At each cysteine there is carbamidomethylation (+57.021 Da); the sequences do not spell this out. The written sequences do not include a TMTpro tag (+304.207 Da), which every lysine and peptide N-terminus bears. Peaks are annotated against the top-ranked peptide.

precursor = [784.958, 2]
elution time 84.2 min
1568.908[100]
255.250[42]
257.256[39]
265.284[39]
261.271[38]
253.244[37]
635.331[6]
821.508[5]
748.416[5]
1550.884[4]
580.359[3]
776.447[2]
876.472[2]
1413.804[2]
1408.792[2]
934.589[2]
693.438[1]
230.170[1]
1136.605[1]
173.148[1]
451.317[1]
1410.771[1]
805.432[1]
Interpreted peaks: y1 451.317 | y2 580.359 | b3 635.331 | y3 693.438 | b4 748.416 | parent-NH3^2 776.447 | b5 805.432 | y5 821.508 | b6 876.472 | y6 934.589 | parent 1568.908
Match: SNEIGAIEK - probable, 90%
Monoisotopic mass: 1567.9067 Da
Matched intensity: 38%
Bond coverage: 6 of 8
Protein's organism: Cricetulus griseus
Stretches of unproven order: S1-E3

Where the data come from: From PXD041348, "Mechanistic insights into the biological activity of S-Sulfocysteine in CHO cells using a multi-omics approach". The sample comes from Cricetulus griseus. Protease: trypsin. Note that the instrument was timsTOF Pro.